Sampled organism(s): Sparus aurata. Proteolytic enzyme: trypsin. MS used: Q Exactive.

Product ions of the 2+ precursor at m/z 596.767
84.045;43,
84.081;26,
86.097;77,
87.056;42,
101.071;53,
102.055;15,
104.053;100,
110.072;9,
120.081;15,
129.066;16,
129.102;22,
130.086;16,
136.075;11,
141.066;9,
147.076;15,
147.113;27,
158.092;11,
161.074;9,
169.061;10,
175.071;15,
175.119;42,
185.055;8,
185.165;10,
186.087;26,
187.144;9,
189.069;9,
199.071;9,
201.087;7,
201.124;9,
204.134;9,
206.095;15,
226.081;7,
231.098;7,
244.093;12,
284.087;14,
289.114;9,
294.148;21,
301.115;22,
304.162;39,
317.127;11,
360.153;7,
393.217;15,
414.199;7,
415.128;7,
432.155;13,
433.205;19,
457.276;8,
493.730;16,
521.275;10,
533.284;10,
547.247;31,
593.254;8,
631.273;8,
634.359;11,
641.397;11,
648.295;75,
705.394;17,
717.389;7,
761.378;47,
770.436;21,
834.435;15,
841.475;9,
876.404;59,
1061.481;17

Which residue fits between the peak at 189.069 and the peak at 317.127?
The two peaks differ by 128.058; this matches glutamine (Q), residue mass 128.059.

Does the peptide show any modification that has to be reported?
No modification to report.

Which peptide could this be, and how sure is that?
MGQDLTNEER - near certain

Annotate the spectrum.
175.119: y1, 304.162: y2, 433.205: y3, 547.247: y4, 648.295: y5, 761.378: y6, 876.404: y7, 1061.481: y9, 189.069: b2, 317.127: b3, 432.155: b4, 158.092: y1-NH3, 631.273: y5-NH3, 493.730: y8-H2O++, 415.128: b4-NH3, 161.074: a2, 186.087: internal GQ, 244.093: internal QD, 301.115: internal GQD, 414.199: internal GQDL, 84.045: imm E-H2O, 86.097: imm L/I, 87.056: imm N, 101.071: imm Q, 102.055: imm E, 104.053: imm M